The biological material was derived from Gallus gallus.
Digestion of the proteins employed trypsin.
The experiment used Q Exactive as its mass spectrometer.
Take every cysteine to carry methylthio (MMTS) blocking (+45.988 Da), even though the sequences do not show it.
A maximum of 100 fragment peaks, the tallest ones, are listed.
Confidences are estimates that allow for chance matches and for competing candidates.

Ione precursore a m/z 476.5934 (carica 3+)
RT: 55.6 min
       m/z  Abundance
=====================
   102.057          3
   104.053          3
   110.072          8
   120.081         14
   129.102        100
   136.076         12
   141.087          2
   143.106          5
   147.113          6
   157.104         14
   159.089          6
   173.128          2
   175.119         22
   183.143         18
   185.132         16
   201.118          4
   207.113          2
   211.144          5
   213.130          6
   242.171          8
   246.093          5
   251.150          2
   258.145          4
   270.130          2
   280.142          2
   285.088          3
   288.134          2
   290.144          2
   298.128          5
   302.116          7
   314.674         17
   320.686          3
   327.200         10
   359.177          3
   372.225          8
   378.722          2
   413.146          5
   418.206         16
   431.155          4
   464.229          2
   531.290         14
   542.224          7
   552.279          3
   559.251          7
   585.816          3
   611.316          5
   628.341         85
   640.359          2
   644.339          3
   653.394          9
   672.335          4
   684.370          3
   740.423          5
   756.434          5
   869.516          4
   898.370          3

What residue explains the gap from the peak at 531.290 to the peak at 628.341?
A residue mass of 97.053, that of proline (P), matches the observed gap of 97.051.

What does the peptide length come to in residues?
Peptide length = 11 residues.

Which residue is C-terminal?
Residue: arginine (R).

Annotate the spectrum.
y1 +R = 175.119, y2 +D = 290.144, y3 +Q = 418.206, y4 +I = 531.290, y5 +P = 628.341, y5 2+ = 314.674, y6 +K = 756.434, y6 2+ = 378.722, y7 +L = 869.516, y9 2+ +WD = 585.816, b2 +KE = 258.145, b4 +WD = 559.251, b5 +L = 672.335, y5-NH3 = 611.316, b4-NH3 = 542.224, a5 = 644.339, int. EWD-H2O = 413.146, int. EWD = 431.155, Imm-W = 159.089

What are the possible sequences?
KEWDLKPIQDR, probability 99%